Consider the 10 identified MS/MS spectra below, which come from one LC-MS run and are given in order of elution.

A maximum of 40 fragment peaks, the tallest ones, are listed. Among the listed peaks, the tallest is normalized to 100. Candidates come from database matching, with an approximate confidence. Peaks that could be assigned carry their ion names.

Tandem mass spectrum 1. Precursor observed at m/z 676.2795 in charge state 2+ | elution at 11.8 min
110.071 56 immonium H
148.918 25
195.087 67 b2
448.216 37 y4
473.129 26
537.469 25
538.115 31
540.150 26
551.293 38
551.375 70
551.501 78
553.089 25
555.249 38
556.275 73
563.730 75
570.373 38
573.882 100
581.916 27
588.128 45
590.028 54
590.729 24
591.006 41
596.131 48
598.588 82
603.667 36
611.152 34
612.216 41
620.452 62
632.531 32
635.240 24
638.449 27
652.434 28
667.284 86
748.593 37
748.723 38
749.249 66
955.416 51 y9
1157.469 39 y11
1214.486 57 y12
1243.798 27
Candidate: HGSDTGAYDSEGR, probability 90%
Theoretical neutral mass: 1350.5436 Da; Matched intensity: 17%

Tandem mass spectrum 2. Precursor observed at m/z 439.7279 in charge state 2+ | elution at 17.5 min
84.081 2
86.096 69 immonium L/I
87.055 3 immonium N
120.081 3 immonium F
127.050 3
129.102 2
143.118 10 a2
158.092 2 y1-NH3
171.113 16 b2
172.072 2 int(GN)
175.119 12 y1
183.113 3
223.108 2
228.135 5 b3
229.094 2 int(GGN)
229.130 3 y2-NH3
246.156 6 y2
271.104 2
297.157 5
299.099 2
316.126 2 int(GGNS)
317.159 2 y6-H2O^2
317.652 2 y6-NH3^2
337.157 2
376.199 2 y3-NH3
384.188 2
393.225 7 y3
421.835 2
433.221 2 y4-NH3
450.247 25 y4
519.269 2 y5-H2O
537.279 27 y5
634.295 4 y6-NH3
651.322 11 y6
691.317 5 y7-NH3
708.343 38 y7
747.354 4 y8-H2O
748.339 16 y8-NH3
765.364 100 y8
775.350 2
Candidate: LGGNSGFAR, probability 99%
Theoretical neutral mass: 877.4406 Da; Matched intensity: 93%

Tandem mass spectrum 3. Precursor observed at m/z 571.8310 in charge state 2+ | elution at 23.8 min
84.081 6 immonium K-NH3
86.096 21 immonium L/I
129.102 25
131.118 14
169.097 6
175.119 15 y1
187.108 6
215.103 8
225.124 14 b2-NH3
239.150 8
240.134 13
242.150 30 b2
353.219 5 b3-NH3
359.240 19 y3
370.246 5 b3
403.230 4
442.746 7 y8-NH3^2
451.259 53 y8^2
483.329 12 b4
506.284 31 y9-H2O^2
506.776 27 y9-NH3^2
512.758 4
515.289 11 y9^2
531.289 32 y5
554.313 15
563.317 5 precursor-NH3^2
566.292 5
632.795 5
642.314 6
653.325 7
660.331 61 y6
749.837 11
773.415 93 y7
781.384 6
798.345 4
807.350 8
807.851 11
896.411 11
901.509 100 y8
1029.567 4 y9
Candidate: IQKLEGDLAR, probability 99%
Theoretical neutral mass: 1141.6455 Da; Matched intensity: 76%

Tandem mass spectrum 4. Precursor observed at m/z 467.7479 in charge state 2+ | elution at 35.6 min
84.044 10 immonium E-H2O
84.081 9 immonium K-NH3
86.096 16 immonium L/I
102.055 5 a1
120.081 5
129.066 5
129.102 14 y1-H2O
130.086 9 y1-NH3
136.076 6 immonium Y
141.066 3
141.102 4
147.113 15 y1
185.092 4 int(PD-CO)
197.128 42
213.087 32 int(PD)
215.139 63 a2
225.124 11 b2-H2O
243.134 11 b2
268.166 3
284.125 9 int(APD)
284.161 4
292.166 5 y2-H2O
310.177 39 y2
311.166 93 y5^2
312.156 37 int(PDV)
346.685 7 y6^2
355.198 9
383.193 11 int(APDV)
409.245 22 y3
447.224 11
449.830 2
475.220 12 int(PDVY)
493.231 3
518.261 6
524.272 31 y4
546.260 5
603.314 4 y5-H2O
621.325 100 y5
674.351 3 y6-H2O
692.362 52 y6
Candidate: ELAPDVYK, probability 99%
Theoretical neutral mass: 933.4807 Da; Matched intensity: 86%

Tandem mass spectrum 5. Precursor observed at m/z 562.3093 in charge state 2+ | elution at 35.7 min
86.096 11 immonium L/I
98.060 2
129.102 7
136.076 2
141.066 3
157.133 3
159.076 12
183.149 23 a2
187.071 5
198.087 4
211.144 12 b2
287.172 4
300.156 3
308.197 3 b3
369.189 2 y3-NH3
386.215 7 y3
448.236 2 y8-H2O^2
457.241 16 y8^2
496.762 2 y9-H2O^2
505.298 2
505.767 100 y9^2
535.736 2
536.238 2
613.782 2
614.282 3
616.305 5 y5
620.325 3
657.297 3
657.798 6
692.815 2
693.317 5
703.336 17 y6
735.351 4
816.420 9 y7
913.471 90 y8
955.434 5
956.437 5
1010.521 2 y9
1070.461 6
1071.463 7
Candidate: LPPLSTEPNR, probability 99%
Theoretical neutral mass: 1122.6033 Da; Matched intensity: 74%
Probably co-isolated: DAIASGVDGYDDETKK [z=3] - 187.071 -> b2, 300.156 -> b3, 505.298 -> y4, 620.325 -> y5, 735.351 -> y6, 955.434 -> y8, 1070.461 -> y9

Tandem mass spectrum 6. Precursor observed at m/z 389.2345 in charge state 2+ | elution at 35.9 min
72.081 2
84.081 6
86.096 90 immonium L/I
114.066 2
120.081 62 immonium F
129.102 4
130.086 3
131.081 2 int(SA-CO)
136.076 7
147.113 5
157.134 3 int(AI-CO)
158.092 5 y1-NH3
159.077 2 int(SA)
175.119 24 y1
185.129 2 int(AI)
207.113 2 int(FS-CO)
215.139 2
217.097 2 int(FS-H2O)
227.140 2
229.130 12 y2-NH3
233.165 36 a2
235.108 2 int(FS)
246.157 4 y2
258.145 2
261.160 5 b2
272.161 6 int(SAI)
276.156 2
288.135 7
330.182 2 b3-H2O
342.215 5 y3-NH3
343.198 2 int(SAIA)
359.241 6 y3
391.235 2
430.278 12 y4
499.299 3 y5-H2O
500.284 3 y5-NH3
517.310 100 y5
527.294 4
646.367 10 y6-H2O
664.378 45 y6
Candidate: IFSAIAR, probability 99%
Theoretical neutral mass: 776.4545 Da; Matched intensity: 90%

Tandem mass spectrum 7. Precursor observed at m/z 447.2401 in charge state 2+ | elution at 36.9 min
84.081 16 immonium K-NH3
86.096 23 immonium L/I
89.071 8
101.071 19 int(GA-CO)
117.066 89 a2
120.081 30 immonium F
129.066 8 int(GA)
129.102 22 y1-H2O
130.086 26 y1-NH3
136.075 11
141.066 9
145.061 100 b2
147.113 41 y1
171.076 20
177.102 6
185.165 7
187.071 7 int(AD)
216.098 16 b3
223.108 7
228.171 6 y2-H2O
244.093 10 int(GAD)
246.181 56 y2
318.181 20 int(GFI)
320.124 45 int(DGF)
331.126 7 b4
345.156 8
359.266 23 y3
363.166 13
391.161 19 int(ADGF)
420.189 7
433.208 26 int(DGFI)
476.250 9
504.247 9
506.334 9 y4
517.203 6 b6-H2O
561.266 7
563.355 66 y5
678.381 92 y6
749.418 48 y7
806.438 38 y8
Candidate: SGADGFIVK, probability 99%
Theoretical neutral mass: 892.4654 Da; Matched intensity: 88%

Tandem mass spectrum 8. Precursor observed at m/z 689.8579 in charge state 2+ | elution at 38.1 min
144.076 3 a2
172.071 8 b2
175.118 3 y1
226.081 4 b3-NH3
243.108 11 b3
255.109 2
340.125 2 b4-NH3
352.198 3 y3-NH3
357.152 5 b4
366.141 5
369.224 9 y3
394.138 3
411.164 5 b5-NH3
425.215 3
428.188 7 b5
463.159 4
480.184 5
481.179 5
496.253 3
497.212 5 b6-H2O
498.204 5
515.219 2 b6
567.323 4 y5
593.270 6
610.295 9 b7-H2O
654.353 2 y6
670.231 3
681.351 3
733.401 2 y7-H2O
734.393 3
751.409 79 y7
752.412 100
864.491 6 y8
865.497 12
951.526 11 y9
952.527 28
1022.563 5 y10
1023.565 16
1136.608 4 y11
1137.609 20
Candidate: NGANASIPSPTPPR, probability 99%
Theoretical neutral mass: 1377.7001 Da; Matched intensity: 45%

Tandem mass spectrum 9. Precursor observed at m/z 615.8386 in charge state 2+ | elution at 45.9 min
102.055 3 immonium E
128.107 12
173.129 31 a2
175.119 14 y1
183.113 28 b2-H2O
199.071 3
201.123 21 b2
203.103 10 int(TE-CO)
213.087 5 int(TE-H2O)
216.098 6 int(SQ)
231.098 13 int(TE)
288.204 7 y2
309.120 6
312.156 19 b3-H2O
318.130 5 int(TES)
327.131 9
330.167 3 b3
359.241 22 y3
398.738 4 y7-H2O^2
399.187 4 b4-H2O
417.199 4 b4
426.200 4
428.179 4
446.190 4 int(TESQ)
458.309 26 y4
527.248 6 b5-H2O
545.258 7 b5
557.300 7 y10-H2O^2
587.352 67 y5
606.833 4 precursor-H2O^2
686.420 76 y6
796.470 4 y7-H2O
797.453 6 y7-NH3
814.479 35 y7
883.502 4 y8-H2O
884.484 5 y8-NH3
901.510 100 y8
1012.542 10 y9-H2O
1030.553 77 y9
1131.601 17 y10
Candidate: VTESQVEVAIR, probability 99%
Theoretical neutral mass: 1229.6616 Da; Matched intensity: 94%

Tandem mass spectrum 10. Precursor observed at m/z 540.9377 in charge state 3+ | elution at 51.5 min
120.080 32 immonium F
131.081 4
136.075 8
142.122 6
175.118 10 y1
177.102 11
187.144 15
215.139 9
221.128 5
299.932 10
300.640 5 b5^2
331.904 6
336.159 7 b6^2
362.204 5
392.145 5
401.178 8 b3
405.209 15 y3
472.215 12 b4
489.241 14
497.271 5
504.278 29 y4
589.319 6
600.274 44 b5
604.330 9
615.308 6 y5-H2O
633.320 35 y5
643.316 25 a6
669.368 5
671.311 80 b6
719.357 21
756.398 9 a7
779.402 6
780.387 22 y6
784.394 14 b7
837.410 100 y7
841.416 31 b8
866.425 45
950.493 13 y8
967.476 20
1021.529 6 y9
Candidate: REDAQALGFEVTER, probability 99%
Theoretical neutral mass: 1619.7903 Da; Matched intensity: 70%

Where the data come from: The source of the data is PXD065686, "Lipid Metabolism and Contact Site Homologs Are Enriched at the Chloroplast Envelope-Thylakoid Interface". The sample is from Lathyrus oleraceus. Recorded for this sample: material: chloroplast membrane fraction; extract: sucrose gradient membrane fraction, in-gel tryptic digest. The protein sample was treated with trypsin for digestion. Source instrument: Orbitrap Eclipse.